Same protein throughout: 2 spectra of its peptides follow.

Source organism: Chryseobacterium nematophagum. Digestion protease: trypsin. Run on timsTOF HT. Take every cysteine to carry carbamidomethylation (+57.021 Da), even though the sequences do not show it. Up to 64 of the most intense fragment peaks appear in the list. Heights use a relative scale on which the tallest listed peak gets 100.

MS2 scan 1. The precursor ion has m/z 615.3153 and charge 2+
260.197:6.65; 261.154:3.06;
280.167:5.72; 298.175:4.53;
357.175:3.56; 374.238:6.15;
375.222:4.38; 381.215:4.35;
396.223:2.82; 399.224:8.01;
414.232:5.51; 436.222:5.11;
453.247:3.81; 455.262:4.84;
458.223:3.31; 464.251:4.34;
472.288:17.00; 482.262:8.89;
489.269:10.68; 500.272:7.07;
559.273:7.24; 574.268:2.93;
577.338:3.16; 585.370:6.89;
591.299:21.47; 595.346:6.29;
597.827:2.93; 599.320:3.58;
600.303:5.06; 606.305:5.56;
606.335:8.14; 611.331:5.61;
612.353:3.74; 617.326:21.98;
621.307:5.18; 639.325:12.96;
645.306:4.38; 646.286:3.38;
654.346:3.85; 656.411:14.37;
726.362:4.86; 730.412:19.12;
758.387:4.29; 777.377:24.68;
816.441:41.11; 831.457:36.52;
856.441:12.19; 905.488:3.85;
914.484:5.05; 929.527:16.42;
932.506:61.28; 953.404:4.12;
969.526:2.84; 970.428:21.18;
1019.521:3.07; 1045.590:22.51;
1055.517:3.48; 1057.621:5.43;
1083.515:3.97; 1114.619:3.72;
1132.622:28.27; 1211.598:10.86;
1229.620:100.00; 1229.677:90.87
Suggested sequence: [Gln->pyro-Glu]-QVNKWSEDIK
Conf.: 99%
Peaks accounted for:
260.197:6.65 "y2"; 261.154:3.06 "?";
280.167:5.72 "?"; 298.175:4.53 "?";
357.175:3.56 "?"; 374.238:6.15 "?";
375.222:4.38 "y3"; 381.215:4.35 "?";
396.223:2.82 "?"; 399.224:8.01 "?";
414.232:5.51 "?"; 436.222:5.11 "b4-NH3";
453.247:3.81 "b4"; 455.262:4.84 "?";
458.223:3.31 "?"; 464.251:4.34 "?";
472.288:17.00 "?"; 482.262:8.89 "?";
489.269:10.68 "?"; 500.272:7.07 "?";
559.273:7.24 "?"; 574.268:2.93 "y5-NH3";
577.338:3.16 "?"; 585.370:6.89 "?";
591.299:21.47 "y5"; 595.346:6.29 "?";
597.827:2.93 "?"; 599.320:3.58 "?";
600.303:5.06 "?"; 606.305:5.56 "prec-H2O++";
606.335:8.14 "?"; 611.331:5.61 "a5";
612.353:3.74 "?"; 617.326:21.98 "?";
621.307:5.18 "b5-H2O"; 639.325:12.96 "b5";
645.306:4.38 "?"; 646.286:3.38 "?";
654.346:3.85 "?"; 656.411:14.37 "?";
726.362:4.86 "b6"; 730.412:19.12 "?";
758.387:4.29 "?"; 777.377:24.68 "y6";
816.441:41.11 "?"; 831.457:36.52 "?";
856.441:12.19 "?"; 905.488:3.85 "?";
914.484:5.05 "?"; 929.527:16.42 "?";
932.506:61.28 "?"; 953.404:4.12 "b8-NH3";
969.526:2.84 "?"; 970.428:21.18 "b8";
1019.521:3.07 "y8"; 1045.590:22.51 "?";
1055.517:3.48 "a9"; 1057.621:5.43 "?";
1083.515:3.97 "b9"; 1114.619:3.72 "?";
1132.622:28.27 "?"; 1211.598:10.86 "?";
1229.620:100.00 "prec"; 1229.677:90.87 "?"

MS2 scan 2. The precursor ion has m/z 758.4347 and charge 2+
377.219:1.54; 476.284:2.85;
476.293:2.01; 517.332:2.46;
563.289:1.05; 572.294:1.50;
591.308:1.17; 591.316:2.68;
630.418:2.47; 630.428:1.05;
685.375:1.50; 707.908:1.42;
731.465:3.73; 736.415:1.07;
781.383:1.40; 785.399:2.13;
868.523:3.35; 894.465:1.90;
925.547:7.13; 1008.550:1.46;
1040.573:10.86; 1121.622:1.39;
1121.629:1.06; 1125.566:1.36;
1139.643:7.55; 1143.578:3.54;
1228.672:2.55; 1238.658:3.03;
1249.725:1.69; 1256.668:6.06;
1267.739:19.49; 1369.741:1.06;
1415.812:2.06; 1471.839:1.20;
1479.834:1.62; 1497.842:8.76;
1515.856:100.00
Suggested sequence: TFKVDGHTLGSLLK
Conf.: 99%
Peaks accounted for:
377.219:1.54 "b3"; 476.284:2.85 "b4";
476.293:2.01 "?"; 517.332:2.46 "y5";
563.289:1.05 "b11-H2O++"; 572.294:1.50 "b11++";
591.308:1.17 "?"; 591.316:2.68 "b5";
630.418:2.47 "y6"; 630.428:1.05 "?";
685.375:1.50 "b13++"; 707.908:1.42 "y13++";
731.465:3.73 "y7"; 736.415:1.07 "?";
781.383:1.40 "?"; 785.399:2.13 "b7";
868.523:3.35 "y8"; 894.465:1.90 "?";
925.547:7.13 "y9"; 1008.550:1.46 "?";
1040.573:10.86 "y10"; 1121.622:1.39 "?";
1121.629:1.06 "y11-H2O"; 1125.566:1.36 "b11-H2O";
1139.643:7.55 "y11"; 1143.578:3.54 "b11";
1228.672:2.55 "a12"; 1238.658:3.03 "b12-H2O";
1249.725:1.69 "y12-H2O"; 1256.668:6.06 "b12";
1267.739:19.49 "y12"; 1369.741:1.06 "b13";
1415.812:2.06 "?"; 1471.839:1.20 "?";
1479.834:1.62 "?"; 1497.842:8.76 "?";
1515.856:100.00 "prec"

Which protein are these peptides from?
T9SS C-terminal target domain-containing protein (D1632_03715, A0A3M7LG42).

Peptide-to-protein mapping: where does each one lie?
QVNKWSEDIK (51-60), TFKVDGHTLGSLLK (114-127).

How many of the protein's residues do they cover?
24 out of 301 residues (8%).